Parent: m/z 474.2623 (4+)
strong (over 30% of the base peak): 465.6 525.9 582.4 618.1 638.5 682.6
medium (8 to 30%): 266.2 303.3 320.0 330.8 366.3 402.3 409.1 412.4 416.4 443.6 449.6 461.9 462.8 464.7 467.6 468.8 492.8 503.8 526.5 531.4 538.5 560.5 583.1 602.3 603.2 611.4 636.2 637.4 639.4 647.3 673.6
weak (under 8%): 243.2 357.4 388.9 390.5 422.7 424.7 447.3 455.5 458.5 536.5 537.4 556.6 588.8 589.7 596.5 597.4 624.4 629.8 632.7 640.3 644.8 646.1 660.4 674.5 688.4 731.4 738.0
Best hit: SKSVEEALNILSFSNKK
Match confidence: 0.99
PTMs: none
Precursor mass error: -0.3 ppm
Matched intensity: 41%
Backbone bonds with an ion: 7 of 16
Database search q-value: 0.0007
Precursor neutral mass: 1893.020 Da
Order not shown by the fragments: S1-S3, N9-I10, L11-K17
Annotated peaks: 682.6 y12^2; 618.1 y11^2; 525.9 y9^2; 582.4 y10^2; 412.4 y7^2 or y11^3; 330.8 b6^2; 266.2 b5^2; 531.4 b5; 402.3 b4; 366.3 b7^2; 303.3 b3; 660.4 b6; 731.4 b7; 422.7 b8^2; 536.5 b10^2

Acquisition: Species listed for the study: Bathymodiolus thermophilus and Bathymodiolus azoricus. Cleavage enzyme: trypsin. Fragments were measured at unit resolution, so match them within 0.5 m/z.